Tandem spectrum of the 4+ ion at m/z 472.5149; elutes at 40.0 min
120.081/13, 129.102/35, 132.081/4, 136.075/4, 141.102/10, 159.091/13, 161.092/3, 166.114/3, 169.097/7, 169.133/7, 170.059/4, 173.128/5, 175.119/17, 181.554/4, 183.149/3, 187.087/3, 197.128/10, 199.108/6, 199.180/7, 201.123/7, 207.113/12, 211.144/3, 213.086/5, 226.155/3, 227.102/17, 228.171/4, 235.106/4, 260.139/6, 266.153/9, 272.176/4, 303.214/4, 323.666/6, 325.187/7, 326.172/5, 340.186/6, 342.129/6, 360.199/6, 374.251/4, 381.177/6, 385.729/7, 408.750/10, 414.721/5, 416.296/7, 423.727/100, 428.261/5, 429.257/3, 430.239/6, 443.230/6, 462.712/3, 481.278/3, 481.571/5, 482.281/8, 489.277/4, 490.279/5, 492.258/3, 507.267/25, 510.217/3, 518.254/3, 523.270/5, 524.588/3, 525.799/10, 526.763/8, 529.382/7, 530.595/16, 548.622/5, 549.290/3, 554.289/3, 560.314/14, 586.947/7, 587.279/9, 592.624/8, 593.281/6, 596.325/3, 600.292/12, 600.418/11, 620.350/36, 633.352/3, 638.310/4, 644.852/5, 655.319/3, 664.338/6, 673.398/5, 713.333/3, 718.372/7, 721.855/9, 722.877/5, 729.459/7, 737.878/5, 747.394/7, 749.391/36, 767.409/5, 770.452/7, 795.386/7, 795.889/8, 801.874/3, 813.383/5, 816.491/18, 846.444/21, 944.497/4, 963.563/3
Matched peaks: 175.119: y1; 199.180: a2; 303.214: y2; 374.251: y3; 385.729: y7++; 489.277: y4; 507.267: b9-NH3++; 554.289: y15+++; 560.314: y5; 673.398: y6; 770.452: y7
Rank 1: ILQSLEKMSSPLADAKR
Assignment confidence: probable, 90%
Modifications: none
Elemental formula: C81H143N23O26S
Theoretical neutral mass: 1886.0295 Da
Backbone bonds with an ion: 8 of 16
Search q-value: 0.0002
From protein: Nuclear pore complex protein Nup153 (NUP153, P49790)
Species: Homo sapiens
Neutral mass: 1886.030 Da
Apparently also in the isolation window: VKPAPDETSFSEALLKR (4+, m/z 472.76): 228.171: b2; 416.296: y3; 529.382: y4; 600.418: y5; 729.459: y6; 816.491: y7; 963.563: y8

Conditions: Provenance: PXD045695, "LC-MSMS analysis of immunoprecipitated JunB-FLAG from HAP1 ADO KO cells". Sample from Homo sapiens. Conditions of this sample: strain: HAP1; material: cells; genotype: ADO knockout, transfected with JUNB-FLAG plasmid; health: chronic myelogenous leukemia derived cell line; treatment: non-targeting control siRNA; dose: 25 nM siRNA; medium: IMDM; extract: JUNB-FLAG immunoprecipitation (Flag-Trap), Arg-C digest. Spectra were recorded on Orbitrap Eclipse using HCD fragmentation.